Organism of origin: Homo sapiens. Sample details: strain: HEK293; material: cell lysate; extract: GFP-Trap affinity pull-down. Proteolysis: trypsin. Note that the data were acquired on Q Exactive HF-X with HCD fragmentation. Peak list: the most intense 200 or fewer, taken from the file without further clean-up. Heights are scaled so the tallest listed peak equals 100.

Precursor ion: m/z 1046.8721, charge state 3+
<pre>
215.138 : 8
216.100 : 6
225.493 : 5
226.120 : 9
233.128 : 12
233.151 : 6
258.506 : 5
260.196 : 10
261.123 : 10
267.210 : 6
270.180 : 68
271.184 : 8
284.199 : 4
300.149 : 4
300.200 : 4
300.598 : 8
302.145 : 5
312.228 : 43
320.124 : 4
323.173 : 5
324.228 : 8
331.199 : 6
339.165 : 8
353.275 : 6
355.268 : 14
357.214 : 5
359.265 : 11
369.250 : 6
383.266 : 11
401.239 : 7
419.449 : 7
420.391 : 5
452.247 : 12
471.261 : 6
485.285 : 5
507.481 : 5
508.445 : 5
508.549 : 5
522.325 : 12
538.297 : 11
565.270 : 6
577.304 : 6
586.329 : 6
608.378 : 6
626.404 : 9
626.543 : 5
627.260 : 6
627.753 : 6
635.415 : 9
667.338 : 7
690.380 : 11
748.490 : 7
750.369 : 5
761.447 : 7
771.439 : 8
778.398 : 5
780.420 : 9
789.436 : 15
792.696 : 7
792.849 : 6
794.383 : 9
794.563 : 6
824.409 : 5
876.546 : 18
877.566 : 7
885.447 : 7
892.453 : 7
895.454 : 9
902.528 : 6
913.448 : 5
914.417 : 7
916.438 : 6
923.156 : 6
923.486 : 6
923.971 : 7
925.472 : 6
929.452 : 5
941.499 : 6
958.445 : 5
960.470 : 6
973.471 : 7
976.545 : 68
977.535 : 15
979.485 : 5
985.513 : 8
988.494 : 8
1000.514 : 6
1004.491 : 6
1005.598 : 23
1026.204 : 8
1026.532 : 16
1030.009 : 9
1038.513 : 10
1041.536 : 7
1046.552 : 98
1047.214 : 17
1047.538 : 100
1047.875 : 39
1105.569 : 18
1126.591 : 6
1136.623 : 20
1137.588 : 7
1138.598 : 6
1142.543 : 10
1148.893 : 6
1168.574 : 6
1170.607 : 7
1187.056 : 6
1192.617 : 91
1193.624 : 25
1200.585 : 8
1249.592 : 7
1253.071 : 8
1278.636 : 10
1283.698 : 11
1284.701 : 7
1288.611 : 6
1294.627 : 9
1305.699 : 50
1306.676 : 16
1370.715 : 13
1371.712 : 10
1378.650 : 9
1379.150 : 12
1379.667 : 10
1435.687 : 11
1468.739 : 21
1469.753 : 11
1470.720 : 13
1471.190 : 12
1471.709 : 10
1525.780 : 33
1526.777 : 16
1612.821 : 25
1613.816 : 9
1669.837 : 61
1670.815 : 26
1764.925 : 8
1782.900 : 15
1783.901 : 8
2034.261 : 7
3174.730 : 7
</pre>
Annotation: 260.196 = y(2) +IK, 359.265 = y(3) +V, 522.325 = y(4) +Y, 635.415 = y(5) +I, 748.490 = y(6) +I, 876.546 = y(8) +GA, 1005.598 = y(9) +E, 1136.623 = y(10) +M, 1283.698 = y(11) +F, 1370.715 = y(12) +S, 1378.650 = y(23)++, 1470.720 = y(25)++ +AI, 270.180 = b(3) +VVA, 383.266 = b(4) +I, 824.409 = b(7) +YDY, 925.472 = b(8) +T, 1168.574 = b(10) +KD, 913.448 = y(16)-NH3++, 1288.611 = y(22)-NH3++, 1187.056 = b(21)-H2O++, 355.268 = a(4), 271.184 = b(3) iso1, 1284.701 = y(11) iso1, 1371.712 = y(12) iso1, 1379.150 = y(23)++ iso1
Top hit: VVAIYDYTKDKDDELSFMEGAIIYVIK
Confidence: secure
Modified residues: none
Error: +2.0 ppm
Bond coverage: 16 of 26
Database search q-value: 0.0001
Protein: Abl interactor 1 (ABI1, Q8IZP0)
Residues: 451-477
Protein's organism: Homo sapiens
Precursor neutral mass: 3137.594 Da
Order not shown by the fragments: Y5-Y7, K9-D10, K11-L15, G20-A21, I26-K27
Likely co-fragmented peptide: VLVLGSGYISEPVLEYLSR [z=2] - 312.228 = b(3), 538.297 = y(4), 667.338 = y(5), 780.420 = y(6), 902.528 = b(9), 976.545 = y(8), 1192.617 = y(10), 1305.699 = y(11), 1525.780 = y(13), 1669.837 = y(15)